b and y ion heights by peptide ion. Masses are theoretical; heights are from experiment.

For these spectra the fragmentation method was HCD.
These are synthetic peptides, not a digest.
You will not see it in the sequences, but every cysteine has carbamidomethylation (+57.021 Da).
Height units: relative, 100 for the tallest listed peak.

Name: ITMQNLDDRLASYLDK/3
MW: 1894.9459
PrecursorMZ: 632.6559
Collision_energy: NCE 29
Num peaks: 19
147.113 4 y1
215.139 14 b2
262.140 6 y2
375.224 2 y3
483.274 2 y8++
538.287 1 y4
540.788 12 y9++
598.301 6 y10++
625.319 3 y5
654.843 5 y11++
696.356 1 y6
711.865 27 y12++
775.894 34 y13++
841.414 100 y14++
891.938 79 y15++
965.541 2 y8
1080.568 2 y9
1195.595 1 y10
1422.722 2 y12

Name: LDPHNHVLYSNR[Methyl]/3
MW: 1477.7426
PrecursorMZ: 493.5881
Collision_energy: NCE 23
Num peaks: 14
229.118 17 b2
357.670 6 b6++
390.210 6 y3
407.204 19 b7++
463.746 11 b8++
508.767 6 y8++
553.273 27 y4
577.297 14 y9++
625.823 100 y10++
666.357 33 y5
683.337 10 y11++
714.332 8 b6
765.425 3 y6
1016.527 3 y8

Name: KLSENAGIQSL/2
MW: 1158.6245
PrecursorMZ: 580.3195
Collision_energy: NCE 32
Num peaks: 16
132.102 43 y1
219.134 100 y2
242.186 4 b2
322.174 8 b6++
329.218 3 b3
347.193 13 y3
350.685 11 b7++
407.227 4 b8++
458.261 5 b4
471.256 2 b9++
514.772 9 b10++
643.341 14 b6
700.362 93 b7
813.446 83 b8
941.505 43 b9
1028.537 8 b10